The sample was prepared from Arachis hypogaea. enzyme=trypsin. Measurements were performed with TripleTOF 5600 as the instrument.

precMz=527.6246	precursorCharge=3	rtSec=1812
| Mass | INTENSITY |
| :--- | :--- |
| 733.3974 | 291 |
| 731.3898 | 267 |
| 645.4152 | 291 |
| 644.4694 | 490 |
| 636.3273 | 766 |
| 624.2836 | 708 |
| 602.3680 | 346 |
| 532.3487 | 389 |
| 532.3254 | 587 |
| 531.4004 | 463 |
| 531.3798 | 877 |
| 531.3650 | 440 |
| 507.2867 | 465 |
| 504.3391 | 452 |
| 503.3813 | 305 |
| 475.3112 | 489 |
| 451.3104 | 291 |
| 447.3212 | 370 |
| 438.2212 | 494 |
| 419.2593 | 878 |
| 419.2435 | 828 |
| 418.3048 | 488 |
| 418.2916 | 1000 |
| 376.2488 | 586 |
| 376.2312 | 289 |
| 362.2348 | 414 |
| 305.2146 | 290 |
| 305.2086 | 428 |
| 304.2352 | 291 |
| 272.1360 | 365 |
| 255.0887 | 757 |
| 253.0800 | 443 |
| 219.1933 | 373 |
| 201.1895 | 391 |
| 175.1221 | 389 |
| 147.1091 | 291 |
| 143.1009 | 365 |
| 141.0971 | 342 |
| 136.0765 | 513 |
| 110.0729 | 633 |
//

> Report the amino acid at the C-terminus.
Arginine (R).

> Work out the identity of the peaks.
175.1221 y1 +R; 602.3680 y5; 376.2488 b1 +[iTRAQ8plex]-A; 507.2867 b2 +M; 636.3273 b3 +E; 272.1360 y2-NH3; 305.2146 whole tag

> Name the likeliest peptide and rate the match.
[iTRAQ8plex]-AMELTETIVNR - very strong

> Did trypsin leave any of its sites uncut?
Missed cleavages: none.

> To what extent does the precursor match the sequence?
By calculation the m/z is 527.6255, which means an error of -1.7 ppm.

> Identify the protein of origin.
Protein arginine methyltransferase NDUFAF7 (Ahy_A03g016273, A0A445E2Y8), residues 334 to 344; the same sequence is also encoded elsewhere (other genes: 1).

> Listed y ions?
y1 and y5.